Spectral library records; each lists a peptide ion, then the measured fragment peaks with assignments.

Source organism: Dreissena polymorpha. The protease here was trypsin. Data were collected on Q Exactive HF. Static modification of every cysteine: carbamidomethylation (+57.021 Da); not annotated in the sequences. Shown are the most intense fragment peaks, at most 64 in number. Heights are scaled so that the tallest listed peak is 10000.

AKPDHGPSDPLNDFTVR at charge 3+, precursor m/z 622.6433
<pre>
129.07   563
129.10   10000
130.09   910
133.04   1132
136.08   2195
143.08   6616
147.11   1552
171.08   362
173.13   849
175.12   2302 <y1>
183.15   1079
191.08   4956
191.12   1609
200.14   771 <b2>
201.12   344
215.14   867
217.08   699
219.08   2285
219.11   717
219.15   1660
240.13   607
243.13   387
247.14   372
253.09   334
258.14   660
274.10   373
276.16   1344
320.12   760
338.11   740
350.15   395
375.23   368 <y3>
387.19   1049 <b8-NH3^2>
403.16   352
405.20   662
421.17   599
463.09   344
506.24   2434
522.30   1940 <y4>
591.27   2094
601.35   845
601.86   650
605.32   1514
637.33   787 <y5>
671.28   789
688.26   343
704.36   1242
706.27   1493
751.37   2908 <y6>
753.37   351
809.40   2393
864.45   357 <y7>
867.41   677
892.38   2148
899.49   384
905.41   839 <b9>
924.43   2245
946.48   368
961.52   2910 <y8>
962.51   1038
1007.47   335
1025.48   3789
1035.47   334
1074.60   858
1317.63   757 <y12>
</pre>
Certainty: 99%

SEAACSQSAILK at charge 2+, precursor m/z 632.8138
<pre>
93.05   539
101.07   251 <immonium Q>
102.06   639 <immonium E>
110.07   10000
115.09   740 <internal AA-CO>
120.08   845
126.06   842
127.05   809
129.10   1873 <y1-H2O>
130.09   1124 <y1-NH3>
131.12   694
133.04   1487 <immonium C(cam)>
136.08   460
143.08   550 <internal AA>
147.11   2037 <y1>
154.05   1057
155.04   752
159.08   242 <internal SA>
171.08   1155
172.07   2321
175.12   876
187.07   403
189.09   5322 <a2>
201.12   516
209.10   923
217.08   9185 <b2>
218.15   735
237.14   433
240.13   600
242.15   685
252.13   406
260.20   1680 <y2>
270.11   771 <b3-H2O>
272.16   473 <internal SAI>
288.12   5073 <b3>
297.15   390
303.11   242 <internal AAC>
325.15   259
355.21   840
359.16   650 <b4>
373.28   632 <y3>
374.17   455 <internal SQSA>
376.13   458 <internal CSQ>
444.32   571 <y4>
453.74   661 <y8^2>
516.19   245
531.35   1134 <y5>
534.20   386
640.82   879
659.41   673 <y6>
678.32   474
679.32   533
709.41   443
746.44   2532 <y7>
807.37   787
821.36   518
872.46   562
906.47   2847 <y8>
950.40   259
977.51   1986 <y9>
1021.49   608
1022.50   1892
1048.55   1594 <y10>
1063.48   249
</pre>
Certainty: 99%

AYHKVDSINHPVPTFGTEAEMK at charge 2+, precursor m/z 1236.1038
<pre>
183.11   831
186.08   2839
204.09   6934
214.10   1366
214.13   1031
266.16   2271 <internal HK>
278.15   2227 <y2>
326.24   545
354.16   1926 <b3-H2O>
372.17   4956 <b3>
380.16   780
389.18   827 <y3-H2O>
407.20   630 <y3>
478.23   2233 <y4>
500.26   3416 <b4>
581.31   719 <b5-H2O>
599.33   4265 <b5>
714.36   2323 <b6>
765.35   927 <y7>
794.41   777
833.37   706
912.43   1639 <y8>
914.47   900 <b8>
964.42   616
1028.51   904 <b9>
1092.50   824 <y10-H2O>
1097.52   881 <b20^2>
1098.04   1833
1110.52   10000 <y10>
1112.51   1042
1127.60   711
1137.57   803
1165.56   4429 <b10>
1227.59   681 <prec-NH3^2>
1262.62   678 <b11>
1306.63   6562 <y12>
1308.62   732
1333.71   639 <a12>
1361.70   4827 <b12>
1443.69   1864 <y13>
1461.74   645
1557.75   1107 <y14>
1757.85   1929 <y16>
1872.87   1621 <y17>
1972.99   1613
</pre>
Certainty: 99%

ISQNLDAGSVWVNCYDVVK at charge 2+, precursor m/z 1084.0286
<pre>
159.09   790 <immonium W>
168.07   4214
175.12   1716
178.05   1416
186.08   3423
200.14   628 <internal NL-CO>
201.12   627 <b2>
204.09   10000
210.03   658
212.96   795
212.98   1802
216.10   2720 <internal SQ>
226.08   677
228.13   2260 <internal NL>
243.11   1958 <internal QN>
246.18   1270 <y2>
275.08   737 <internal NC>
311.17   1592 <b3-H2O>
313.11   724
330.14   2844 <internal SQN>
339.17   689
343.16   721 <internal NLD>
345.25   757 <y3>
356.19   676 <internal QNL>
398.20   1346
415.23   779 <a4>
426.20   1755 <b4-NH3>
439.13   1328 <internal CYD>
443.22   3679 <b4>
454.19   609
460.28   1846 <y4>
511.29   1532
539.28   776 <b5-NH3>
541.22   1398
553.17   1816 <internal NCYD>
556.31   2051 <b5>
558.25   1521
585.36   753
612.26   640
623.34   739 <y5>
652.24   1566
671.34   1296 <b6>
751.31   1256
783.37   2649 <y6>
838.33   670
897.41   6992 <y7>
937.39   818
967.48   640 <b10-H2O>
996.48   4131 <y8>
1182.56   7817 <y9>
1188.62   2617
1281.64   2283 <y10>
1317.64   629
1368.67   2683 <y11>
1425.68   5630 <y12>
1435.76   663
1446.71   668
1496.72   3567 <y13>
1594.77   626
1611.74   4136 <y14>
1612.78   3989
1613.76   2018
1724.85   769 <y15>
1725.83   1511
</pre>
Certainty: 99%